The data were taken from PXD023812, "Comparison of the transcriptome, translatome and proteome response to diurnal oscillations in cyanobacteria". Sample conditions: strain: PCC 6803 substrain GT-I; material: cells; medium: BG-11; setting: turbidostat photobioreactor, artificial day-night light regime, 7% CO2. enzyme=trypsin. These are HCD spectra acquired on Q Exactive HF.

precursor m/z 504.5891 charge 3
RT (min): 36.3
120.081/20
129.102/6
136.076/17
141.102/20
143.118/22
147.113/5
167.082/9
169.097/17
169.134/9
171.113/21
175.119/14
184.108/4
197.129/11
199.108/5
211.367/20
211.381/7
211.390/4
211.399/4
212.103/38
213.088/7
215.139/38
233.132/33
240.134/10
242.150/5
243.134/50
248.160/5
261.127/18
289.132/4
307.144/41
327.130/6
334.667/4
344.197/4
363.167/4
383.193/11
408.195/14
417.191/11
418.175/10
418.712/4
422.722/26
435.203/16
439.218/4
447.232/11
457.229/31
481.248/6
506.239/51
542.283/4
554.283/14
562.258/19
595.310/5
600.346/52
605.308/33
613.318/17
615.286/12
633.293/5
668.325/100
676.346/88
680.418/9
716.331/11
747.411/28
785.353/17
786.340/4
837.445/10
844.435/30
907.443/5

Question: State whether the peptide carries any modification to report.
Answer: Yes, list carbamidomethylation on C13.

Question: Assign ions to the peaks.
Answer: 668.325 b6, 676.346 y6, 506.239 y4, 243.134 b2, 307.144 y2, 212.103 int. PN, 215.139 a2, 605.308 y5, 457.229 b4, 844.435 y8, 422.722 y8++, 143.118 int. AV-CO, 171.113 int. AV, 141.102 int. PA-CO, 169.097 int. PA, 435.203 y3, 554.283 b5, 417.191 y3-H2O, 240.134 int. PAA, 418.175 y3-NH3, 213.088 int. DP, 129.102 y1-H2O, 327.130 int. DPN, 147.113 y1, 242.150 int. AAV, 184.108 int. PN-CO, 289.132 y2-H2O, 439.218 b4-H2O

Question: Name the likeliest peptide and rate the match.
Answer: LEVDPNPAAVAQC[Carbamidomethyl]K
Confidence: 99%
Alternatives: n/a

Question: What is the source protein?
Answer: Thioredoxin-like protein slr1139 (slr1139, P73263), residues 57 to 70.

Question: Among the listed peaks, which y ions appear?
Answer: y1, y2, y3, y4, y5, y6 and y8.

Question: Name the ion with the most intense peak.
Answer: The peak at m/z 668.325 comes from b6, that is, the first 6 residues (LEVDPN), charge 1+.

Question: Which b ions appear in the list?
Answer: b2, b4, b5 and b6.